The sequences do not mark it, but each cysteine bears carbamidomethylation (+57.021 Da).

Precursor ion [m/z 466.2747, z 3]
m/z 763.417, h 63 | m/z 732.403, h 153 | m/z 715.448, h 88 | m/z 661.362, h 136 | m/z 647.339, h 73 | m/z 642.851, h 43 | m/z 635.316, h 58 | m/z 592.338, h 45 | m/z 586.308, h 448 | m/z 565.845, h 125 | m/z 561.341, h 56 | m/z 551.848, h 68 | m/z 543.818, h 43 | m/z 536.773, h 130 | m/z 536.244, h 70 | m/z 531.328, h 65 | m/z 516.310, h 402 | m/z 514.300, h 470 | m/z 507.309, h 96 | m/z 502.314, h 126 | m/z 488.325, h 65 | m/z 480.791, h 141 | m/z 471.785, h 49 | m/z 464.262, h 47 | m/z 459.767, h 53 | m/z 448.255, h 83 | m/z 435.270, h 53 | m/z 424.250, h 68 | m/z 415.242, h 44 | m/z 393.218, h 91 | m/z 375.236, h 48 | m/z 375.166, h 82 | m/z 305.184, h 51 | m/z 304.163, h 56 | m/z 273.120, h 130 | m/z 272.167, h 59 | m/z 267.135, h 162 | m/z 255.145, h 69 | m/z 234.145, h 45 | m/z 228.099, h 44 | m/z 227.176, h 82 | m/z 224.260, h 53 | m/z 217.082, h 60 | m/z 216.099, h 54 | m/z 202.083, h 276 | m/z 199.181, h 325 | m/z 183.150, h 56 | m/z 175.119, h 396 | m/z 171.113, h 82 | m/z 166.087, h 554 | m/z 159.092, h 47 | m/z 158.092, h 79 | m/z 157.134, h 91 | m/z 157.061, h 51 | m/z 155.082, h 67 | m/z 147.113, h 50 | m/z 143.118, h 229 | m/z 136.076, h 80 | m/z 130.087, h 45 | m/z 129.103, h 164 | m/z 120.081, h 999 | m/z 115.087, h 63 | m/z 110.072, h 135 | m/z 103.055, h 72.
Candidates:
  LGKRPHTGIAVTF, confident, 99%
PTMs: none; Formula: C64H105N19O16; Matched intensity: 37%; Backbone bonds with an ion: 6 of 12; Species: Streptomyces peucetius; Precursor neutral mass: 1395.802 Da
Labelled peaks:
immonium H 110.07
immonium F 120.08
a2 143.12
y1 166.09
b2 171.11
y2 267.14
b8-H2O(2+) 415.24
b8(2+) 424.25
b9-H2O(2+) 471.79
b9(2+) 480.79
b10-H2O(2+) 507.31
b10(2+) 516.31
b11(2+) 565.85
Probable second peptide in the scan: TYRDVLGDAVASK/3 at m/z 465.58, with y1 147.11, y2 234.15, y3 305.18, b4 536.24, b5 635.32, y7 647.34

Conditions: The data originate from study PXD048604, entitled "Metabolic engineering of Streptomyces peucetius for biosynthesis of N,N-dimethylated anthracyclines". Organism of origin: Streptomyces peucetius subsp. caesius. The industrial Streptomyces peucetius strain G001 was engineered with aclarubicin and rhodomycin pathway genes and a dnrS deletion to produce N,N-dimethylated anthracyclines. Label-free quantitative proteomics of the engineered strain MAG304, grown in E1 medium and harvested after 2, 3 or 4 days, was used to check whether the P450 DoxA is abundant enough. The protease used was trypsin. These are HCD spectra acquired on Q Exactive HF.